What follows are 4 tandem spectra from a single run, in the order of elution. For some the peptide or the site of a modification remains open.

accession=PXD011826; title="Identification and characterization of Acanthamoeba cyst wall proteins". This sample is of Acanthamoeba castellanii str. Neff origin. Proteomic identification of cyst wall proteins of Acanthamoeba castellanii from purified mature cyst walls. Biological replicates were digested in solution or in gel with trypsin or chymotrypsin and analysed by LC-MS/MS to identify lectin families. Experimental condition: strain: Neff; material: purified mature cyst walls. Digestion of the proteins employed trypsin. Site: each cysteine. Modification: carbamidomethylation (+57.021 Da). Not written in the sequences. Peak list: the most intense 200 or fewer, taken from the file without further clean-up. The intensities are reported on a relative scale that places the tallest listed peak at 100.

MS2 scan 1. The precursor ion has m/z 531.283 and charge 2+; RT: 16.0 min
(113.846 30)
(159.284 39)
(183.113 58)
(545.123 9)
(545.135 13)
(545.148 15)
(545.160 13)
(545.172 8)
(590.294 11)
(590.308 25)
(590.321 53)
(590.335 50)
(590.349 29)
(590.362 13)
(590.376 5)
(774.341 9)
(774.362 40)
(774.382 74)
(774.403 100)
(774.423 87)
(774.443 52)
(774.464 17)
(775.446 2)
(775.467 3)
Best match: unknown

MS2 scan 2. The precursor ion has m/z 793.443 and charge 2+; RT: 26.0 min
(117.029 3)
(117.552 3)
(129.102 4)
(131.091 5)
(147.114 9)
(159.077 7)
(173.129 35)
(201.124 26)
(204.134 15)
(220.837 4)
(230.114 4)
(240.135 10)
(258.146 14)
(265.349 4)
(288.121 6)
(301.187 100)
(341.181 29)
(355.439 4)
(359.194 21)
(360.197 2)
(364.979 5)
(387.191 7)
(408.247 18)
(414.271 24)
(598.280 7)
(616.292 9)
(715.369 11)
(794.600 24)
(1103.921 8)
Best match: TVTGVTGAVSAEVIPGK
Confidence: highly likely
Runners-up: none in contention
Annotated peaks: 129.102 y1-18; 147.114 y1; 159.077 TG internal; 173.129 a2; 201.124 b2; 204.134 y2; 230.114 TGA internal; 240.135 VTG-18 internal; 258.146 VTG internal; 288.121 SAE internal; 301.187 y3; 341.181 b4-18; 359.194 b4; 360.197 b4 isotope; 387.191 VSAE internal; 414.271 y4

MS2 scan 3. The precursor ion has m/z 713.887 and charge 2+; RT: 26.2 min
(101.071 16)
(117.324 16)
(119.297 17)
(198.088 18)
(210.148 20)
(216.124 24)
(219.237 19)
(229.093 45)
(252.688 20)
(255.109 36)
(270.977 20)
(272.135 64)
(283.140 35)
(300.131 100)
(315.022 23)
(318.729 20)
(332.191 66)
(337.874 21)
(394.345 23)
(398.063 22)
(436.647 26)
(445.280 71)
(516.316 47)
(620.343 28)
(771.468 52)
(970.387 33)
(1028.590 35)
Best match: GGGGAVQEAALALGQK
Confidence: highly likely
Runners-up: none in contention
Annotated peaks: 101.071 imm Q; 229.093 b4; 272.135 a5; 300.131 b5; 332.191 y3; 445.280 y4; 516.316 y5; 771.468 y8; 1028.590 y10

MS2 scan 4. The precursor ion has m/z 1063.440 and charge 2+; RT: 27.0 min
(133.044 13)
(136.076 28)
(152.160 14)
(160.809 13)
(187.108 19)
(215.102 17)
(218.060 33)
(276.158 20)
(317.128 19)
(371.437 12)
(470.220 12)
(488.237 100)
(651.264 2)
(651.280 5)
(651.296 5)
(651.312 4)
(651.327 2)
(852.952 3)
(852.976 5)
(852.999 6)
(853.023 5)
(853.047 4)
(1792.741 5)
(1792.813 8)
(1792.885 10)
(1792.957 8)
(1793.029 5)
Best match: DVGCGVYYADGNGFYPDEK
Confidence: about even
Runners-up: none in contention
Annotated peaks: 133.044 imm C(cam); 136.076 imm Y; 187.108 a2; 215.102 b2; 218.060 GC internal; 276.158 y2; 317.128 VGC internal; 470.220 y4-18; 488.237 y4; 651.296 y5